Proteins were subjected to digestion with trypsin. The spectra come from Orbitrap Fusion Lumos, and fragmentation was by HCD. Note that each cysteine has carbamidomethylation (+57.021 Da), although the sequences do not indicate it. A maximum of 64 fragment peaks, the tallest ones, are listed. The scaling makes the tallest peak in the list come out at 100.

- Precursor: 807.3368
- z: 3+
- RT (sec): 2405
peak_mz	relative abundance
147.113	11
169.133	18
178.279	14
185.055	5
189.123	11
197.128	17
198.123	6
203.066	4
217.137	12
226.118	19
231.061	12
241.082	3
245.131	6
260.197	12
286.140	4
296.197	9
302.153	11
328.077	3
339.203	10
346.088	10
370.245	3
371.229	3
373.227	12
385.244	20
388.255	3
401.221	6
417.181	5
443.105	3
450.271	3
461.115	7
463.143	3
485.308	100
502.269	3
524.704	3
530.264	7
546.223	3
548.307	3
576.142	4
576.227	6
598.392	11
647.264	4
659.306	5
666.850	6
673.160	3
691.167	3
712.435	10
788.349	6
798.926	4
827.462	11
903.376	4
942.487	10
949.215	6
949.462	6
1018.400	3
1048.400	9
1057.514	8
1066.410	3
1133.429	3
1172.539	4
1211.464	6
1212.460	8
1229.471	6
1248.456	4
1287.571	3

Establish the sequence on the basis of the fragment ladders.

The neutral mass of the precursor (m/z 807.3368, 3+) is 2418.989 Da.

We read the y series from the C-terminus, starting from water plus a proton (19.018):
y1 147.113: +128.095 = K
y2 260.197: +113.084 = L/I
y3 388.255: +128.058 = Q
y4 485.308: +97.053 = P
y5 598.392: +113.084 = L/I
y6 712.435: +114.043 = N
y7 827.462: +115.027 = D
y8 942.487: +115.025 = D
y9 1057.514: +115.027 = D
y10 1172.539: +115.025 = D
y11 1287.571: +115.032 = D
Step from the last y ion to MH+: 1132.42 = a gap that this step does not resolve

b series, N-terminal end first, starting from the mass of a proton (1.007):
b2 245.131: +244.124 = perhaps F + P, or L/I + M (order unknown)
b3 302.153: +57.022 = G
b4 401.221: +99.068 = V
b5 530.264: +129.043 = E
b6 659.306: +129.042 = E
b7 788.349: +129.043 = E
b8 903.376: +115.027 = D
b9 1018.400: +115.024 = D
b10 1133.429: +115.029 = D
b11 1248.456: +115.027 = D

Combined: [gap 244.124]GVEEEDDDDDDDDNLPQLK. These steps give only the mass of each gap. L is written for L/I.

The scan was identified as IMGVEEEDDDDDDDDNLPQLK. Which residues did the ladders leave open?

244.124 Da is IM, whose residues add up to 244.125.
Total: 2418.986 Da calculated, 2418.989 Da from the precursor.

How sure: 0.99
Marked peaks: 147.113 (y1); 260.197 (y2); 388.255 (y3); 485.308 (y4); 598.392 (y5); 712.435 (y6); 827.462 (y7); 942.487 (y8); 1057.514 (y9); 1172.539 (y10); 1287.571 (y11); 245.131 (b2); 302.153 (b3); 401.221 (b4); 530.264 (b5); 659.306 (b6); 788.349 (b7); 903.376 (b8); 1018.400 (b9); 1133.429 (b10); 1248.456 (b11); 370.245 (y3-18); 371.229 (y3-17); 217.137 (a2); 373.227 (a4); 502.269 (a5); 198.123 (internal PQ-28); 203.066 (internal DD-28); 226.118 (internal PQ); 231.061 (internal DD); 286.140 (internal GVE); 339.203 (internal LPQ); 346.088 (internal DDD); 417.181 (internal MGVE); 461.115 (internal DDDD)